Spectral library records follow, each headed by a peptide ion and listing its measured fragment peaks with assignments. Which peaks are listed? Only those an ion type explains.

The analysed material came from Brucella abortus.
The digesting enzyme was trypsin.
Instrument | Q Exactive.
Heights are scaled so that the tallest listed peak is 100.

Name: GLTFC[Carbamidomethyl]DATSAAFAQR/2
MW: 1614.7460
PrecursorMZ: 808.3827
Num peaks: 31
120.081 19 imm. F
143.118 24 a2
171.113 18 b2
175.119 14 y1
221.129 23 TF-CO internal
231.114 2 TF-H2O internal
249.124 7 TF internal
254.150 37 b3-H2O
272.161 33 b3
276.066 15 C[Carbamidomethyl]D internal
286.150 3 y2-NH3
308.106 6 FC[Carbamidomethyl] internal
347.102 9 C[Carbamidomethyl]DA internal
357.187 2 y3-NH3
374.215 25 y3
401.218 12 b4-H2O
423.135 10 FC[Carbamidomethyl]D internal
504.258 2 y4-NH3
521.284 20 y4
561.249 2 b5-H2O
590.262 2 y11-H2O 2+
592.322 32 y5
663.361 30 y6
750.390 62 y7
922.477 65 y9
1019.485 6 y10-H2O
1037.502 85 y10
1179.520 6 y11-H2O
1197.534 100 y11
1344.607 29 y12
1445.640 7 y13
Confidence: confident, 99%

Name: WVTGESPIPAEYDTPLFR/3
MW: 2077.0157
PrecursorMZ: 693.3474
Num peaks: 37
120.081 8 imm. F
136.076 32 imm. Y
141.103 42 PA-CO internal
159.093 20 imm. W
169.098 62 PA internal
175.120 23 y1
183.150 18 PI-CO internal
211.145 7 PI internal
258.160 38 a2
266.667 5 y4 2+
279.097 5 YD internal
286.156 15 b2
288.120 7 TGE internal
298.141 48 PAE internal
322.188 8 y2
375.152 8 TGES internal
387.199 9 b3
515.299 7 y4-NH3
532.326 49 y4
573.265 7 b5
576.229 8 PAEYD internal
595.799 5 y10-H2O 2+
596.293 6 y10-NH3 2+
604.800 28 y10 2+
633.376 81 y5
642.289 23 b6-H2O
660.299 22 b6
748.395 61 y6
757.352 15 b7
852.432 6 b8-H2O
870.435 21 b8
911.463 69 y7
1022.484 8 y8-H2O
1040.511 77 y8
1111.548 54 y9
1190.566 8 y10-H2O
1208.598 100 y10
Confidence: confident, 99%

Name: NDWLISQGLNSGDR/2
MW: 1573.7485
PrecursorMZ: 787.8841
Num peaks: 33
159.092 60 imm. W
175.119 13 y1
202.083 4 a2
230.078 15 b2
272.176 9 WL-CO internal
300.170 8 WL internal
302.114 5 DW internal
347.167 3 y3
388.162 5 a3
398.143 3 b3-H2O
399.130 7 b3-NH3
415.198 3 y8-NH3 2+
416.157 75 b3
434.200 4 y4
501.246 1 a4
512.219 2 b4-NH3
529.242 23 b4
531.220 1 y5-NH3
548.247 9 y5
642.326 3 b5
661.327 5 y6
701.327 3 y7-NH3
718.348 27 y7
829.381 5 y8-NH3
915.435 4 y9-H2O
916.413 5 y9-NH3
933.441 100 y9
1028.518 2 y10-H2O
1029.502 6 y10-NH3
1046.524 70 y10
1142.589 2 y11-NH3
1159.609 35 y11
1345.678 4 y12
Confidence: confident, 99%